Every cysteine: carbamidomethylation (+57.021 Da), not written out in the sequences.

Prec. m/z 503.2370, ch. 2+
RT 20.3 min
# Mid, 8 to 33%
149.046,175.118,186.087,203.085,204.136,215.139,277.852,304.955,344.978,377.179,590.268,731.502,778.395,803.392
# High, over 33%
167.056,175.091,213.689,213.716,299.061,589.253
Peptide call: AMLTPDSDR, very strong, 99%
Elemental formula: C40H68N12O16S
Calculated monoisotopic mass: 1004.4597 Da
Intensity explained: 30%
Bonds covered: 4 of 8
Source protein: Doxorubicin resistance ATP-binding protein DrrA (drrA, P9WQL9)
Neutral mass: 1004.459 Da
Residues the ladder does not order: A1-M2, L3-T4, P5-D6, S7-D8
What each peak is:
a2: 175.091
y1: 175.118
b2: 203.085
y3: 377.179
y5: 589.253
y7: 803.392

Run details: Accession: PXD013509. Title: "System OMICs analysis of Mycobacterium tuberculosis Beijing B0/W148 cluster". Sample organism: Mycobacterium tuberculosis. The sample was digested using trypsin. The experiment used Q Exactive as its mass spectrometer.